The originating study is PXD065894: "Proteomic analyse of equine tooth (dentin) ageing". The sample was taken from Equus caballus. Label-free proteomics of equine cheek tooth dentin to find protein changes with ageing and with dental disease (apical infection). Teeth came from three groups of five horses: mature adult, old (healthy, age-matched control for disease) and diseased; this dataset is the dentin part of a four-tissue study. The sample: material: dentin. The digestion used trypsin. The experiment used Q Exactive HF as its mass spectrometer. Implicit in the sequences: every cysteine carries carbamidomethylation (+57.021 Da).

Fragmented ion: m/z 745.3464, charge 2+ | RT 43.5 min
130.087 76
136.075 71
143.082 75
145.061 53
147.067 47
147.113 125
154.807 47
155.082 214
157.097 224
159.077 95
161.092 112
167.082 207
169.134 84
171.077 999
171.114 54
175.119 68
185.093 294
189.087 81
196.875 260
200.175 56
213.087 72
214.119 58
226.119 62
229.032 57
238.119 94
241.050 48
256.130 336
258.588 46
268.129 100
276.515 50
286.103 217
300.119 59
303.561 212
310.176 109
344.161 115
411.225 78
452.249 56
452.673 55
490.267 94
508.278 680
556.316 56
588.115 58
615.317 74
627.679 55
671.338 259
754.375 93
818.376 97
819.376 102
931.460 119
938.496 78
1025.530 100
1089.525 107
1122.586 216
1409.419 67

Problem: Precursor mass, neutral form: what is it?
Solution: 1488.678 Da, found by subtracting 1.00728 from the m/z and multiplying the difference by 2.

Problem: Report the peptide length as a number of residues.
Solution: Residue count: 13.

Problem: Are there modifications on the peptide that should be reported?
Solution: Yes. Modification(s): oxidation on M8.

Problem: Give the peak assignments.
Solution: 147.11 = y1; 310.18 = y2; 411.23 = y3; 508.28 = y4; 671.34 = y5; 818.38 = y6; 931.46 = y7; 1089.53 = y9; 189.09 = b2; 130.09 = y1-NH3; 490.27 = y4-H2O; 754.38 = y6-CH4SO; 938.50 = y8-CH4SO; 1025.53 = y9-CH4SO; 1122.59 = y10-CH4SO; 171.08 = b2-H2O; 286.10 = b3-H2O; 161.09 = a2; 157.10 = internal-PS-CO; 159.08 = internal-SA; 167.08 = internal-PS-H2O; 185.09 = internal-PS; 213.09 = internal-DP; 238.12 = internal-PSA-H2O; 256.13 = internal-PSA; 300.12 = internal-DPS; 136.08 = Imm-Y; 819.38 = y6 M+1

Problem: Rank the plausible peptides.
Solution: STDPSALM(+15.99)YPTYK - 0.99